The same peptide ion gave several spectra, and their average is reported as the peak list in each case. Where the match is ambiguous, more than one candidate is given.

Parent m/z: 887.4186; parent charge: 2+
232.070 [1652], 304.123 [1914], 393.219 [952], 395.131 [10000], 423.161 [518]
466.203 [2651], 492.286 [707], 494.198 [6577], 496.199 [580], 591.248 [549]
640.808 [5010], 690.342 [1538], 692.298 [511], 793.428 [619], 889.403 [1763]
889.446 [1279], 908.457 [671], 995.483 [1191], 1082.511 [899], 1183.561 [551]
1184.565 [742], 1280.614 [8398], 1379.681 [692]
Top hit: AC(cam)YVPTSSDAMVVAFR
Probability: 99%
Lower-ranked matches: none
Mods: carbamidomethylation on C2; Matched intensity: 89%; Bond coverage: 10 of 15; Stretches of unproven order: A1-C2, A10-V12, A14-R16
Assignments:
- b2, 232.070
- y3, 393.219
- b3, 395.131
- int. C(cam)YV, 423.161
- a4, 466.203
- y4, 492.286
- b4, 494.198
- b5, 591.248
- y12^2, 640.808
- y13^2, 690.342
- b6, 692.298
- y7, 793.428
- y8, 908.457
- y9, 995.483
- y10, 1082.511
- y11, 1183.561
- y11 isotope, 1184.565
- y12, 1280.614
- y13, 1379.681

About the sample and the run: Taxon: Zea mays. These are CID spectra.